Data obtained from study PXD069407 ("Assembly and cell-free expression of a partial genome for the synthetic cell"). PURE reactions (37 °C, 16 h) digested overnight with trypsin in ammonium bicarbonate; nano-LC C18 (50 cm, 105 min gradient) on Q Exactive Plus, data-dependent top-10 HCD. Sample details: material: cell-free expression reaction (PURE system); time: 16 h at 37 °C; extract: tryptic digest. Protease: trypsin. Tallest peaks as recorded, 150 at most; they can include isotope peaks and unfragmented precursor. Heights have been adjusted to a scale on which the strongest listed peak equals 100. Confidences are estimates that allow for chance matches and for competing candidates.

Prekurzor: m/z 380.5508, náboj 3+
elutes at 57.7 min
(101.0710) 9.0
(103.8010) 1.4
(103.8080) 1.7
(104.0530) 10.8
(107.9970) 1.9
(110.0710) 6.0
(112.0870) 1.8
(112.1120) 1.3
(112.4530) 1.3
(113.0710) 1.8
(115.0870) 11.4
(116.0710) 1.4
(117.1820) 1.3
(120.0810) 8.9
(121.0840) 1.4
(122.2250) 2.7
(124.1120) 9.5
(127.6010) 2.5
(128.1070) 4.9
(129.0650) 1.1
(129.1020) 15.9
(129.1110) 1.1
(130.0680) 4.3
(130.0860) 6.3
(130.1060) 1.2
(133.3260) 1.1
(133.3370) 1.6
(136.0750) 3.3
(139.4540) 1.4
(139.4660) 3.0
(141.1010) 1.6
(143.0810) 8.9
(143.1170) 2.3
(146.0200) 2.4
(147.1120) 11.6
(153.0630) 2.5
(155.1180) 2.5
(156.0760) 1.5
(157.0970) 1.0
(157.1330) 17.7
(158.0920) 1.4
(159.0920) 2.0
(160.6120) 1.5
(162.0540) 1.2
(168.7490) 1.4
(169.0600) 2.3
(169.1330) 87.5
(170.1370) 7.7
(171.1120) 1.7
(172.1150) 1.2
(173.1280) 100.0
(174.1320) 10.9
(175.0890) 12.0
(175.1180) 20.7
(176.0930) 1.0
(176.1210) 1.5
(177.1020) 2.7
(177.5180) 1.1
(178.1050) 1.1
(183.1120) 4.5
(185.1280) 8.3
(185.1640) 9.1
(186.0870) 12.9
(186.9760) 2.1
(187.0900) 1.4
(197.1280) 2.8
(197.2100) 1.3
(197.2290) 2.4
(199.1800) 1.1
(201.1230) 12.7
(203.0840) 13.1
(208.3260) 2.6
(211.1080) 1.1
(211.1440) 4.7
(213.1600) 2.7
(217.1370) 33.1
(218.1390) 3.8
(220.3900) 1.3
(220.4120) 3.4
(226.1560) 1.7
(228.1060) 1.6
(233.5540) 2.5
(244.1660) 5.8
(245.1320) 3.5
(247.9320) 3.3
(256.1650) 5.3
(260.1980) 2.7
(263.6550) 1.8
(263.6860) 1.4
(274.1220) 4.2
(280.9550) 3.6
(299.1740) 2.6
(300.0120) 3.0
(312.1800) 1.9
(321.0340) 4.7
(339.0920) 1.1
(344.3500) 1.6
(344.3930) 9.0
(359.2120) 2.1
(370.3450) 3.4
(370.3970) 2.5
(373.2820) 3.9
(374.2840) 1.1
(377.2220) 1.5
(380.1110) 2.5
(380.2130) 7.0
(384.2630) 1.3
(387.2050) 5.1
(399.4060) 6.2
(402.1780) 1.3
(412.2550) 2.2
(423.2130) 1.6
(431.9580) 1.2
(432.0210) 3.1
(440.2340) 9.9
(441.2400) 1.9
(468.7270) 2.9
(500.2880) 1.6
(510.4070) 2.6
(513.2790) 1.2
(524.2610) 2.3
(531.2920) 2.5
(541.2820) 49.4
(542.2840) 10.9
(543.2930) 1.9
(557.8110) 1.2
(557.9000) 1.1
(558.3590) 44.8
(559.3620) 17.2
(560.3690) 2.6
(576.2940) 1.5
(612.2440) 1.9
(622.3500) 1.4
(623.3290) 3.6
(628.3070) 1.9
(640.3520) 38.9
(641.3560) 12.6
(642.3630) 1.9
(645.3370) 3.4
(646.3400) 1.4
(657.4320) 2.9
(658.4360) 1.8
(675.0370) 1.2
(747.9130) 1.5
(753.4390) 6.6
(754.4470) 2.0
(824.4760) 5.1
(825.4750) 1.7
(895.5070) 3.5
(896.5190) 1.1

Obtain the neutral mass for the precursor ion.
1138.631 Da, from (m/z − 1.00728) × 3.

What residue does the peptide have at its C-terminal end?
Arginine [R].

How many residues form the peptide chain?
The peptide is 10 residues long.

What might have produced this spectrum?
  LMAAIVTQHR [99%]

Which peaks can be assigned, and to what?
541.2820 y4, 640.3520 y5, 217.1370 a2, 175.1180 y1, 641.3560 y5+i, 542.2840 y4+i, 104.0530 immonium M, 440.2340 y3, 101.0710 immonium Q, 753.4390 y6, 110.0710 immonium H, 256.1650 AAI internal, 387.2050 b4, 824.4760 y7, 274.1220 MAA internal, 218.1390 a2+i, 623.3290 y5-NH3, 245.1320 b2, 895.5070 y8, 299.1740 y8^3, 524.2610 y4-NH3, 359.2120 a4, 754.4470 y6+i, 642.3630 y5+2i, 312.1800 y2, 441.2400 y3+i, 112.0870 immonium R-NH3, 825.4750 y7+i, 500.2880 b5, 423.2130 y3-NH3, 377.2220 y6^2, 176.1210 y1+i, 158.0920 y1-NH3, 622.3500 y5-H2O